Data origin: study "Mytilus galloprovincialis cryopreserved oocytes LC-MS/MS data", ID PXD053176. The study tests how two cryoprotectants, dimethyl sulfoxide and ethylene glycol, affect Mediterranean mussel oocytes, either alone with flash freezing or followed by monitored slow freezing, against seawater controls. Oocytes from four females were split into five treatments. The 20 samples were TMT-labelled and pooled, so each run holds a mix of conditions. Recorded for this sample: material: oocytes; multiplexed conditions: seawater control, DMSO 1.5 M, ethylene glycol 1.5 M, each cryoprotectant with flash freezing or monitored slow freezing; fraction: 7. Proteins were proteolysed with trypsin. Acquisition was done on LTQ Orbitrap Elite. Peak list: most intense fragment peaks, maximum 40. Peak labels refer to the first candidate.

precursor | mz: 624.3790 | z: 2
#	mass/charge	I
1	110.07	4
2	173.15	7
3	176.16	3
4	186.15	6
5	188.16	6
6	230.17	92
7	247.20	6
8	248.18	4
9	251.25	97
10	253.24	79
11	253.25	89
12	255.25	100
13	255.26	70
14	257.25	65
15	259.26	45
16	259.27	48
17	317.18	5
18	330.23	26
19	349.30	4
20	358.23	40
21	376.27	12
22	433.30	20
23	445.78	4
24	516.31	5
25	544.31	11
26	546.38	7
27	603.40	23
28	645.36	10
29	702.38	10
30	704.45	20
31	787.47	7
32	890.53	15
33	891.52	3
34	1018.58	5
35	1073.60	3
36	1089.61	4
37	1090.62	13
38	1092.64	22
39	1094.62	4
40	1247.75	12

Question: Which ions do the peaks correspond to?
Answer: 376.27 y1, 433.30 y2, 546.38 y3, 603.40 y4, 704.45 y5, 890.53 y6, 358.23 b1, 544.31 b2, 645.36 b3, 702.38 b4, 330.23 a1, 516.31 a2, 1247.75 precursor, 230.17 cleaved tag

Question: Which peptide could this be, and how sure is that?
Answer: [+229.1629]-QWTGLGK[+229.1629] [very high]

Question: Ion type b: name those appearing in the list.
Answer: b1, b2, b3 and b4.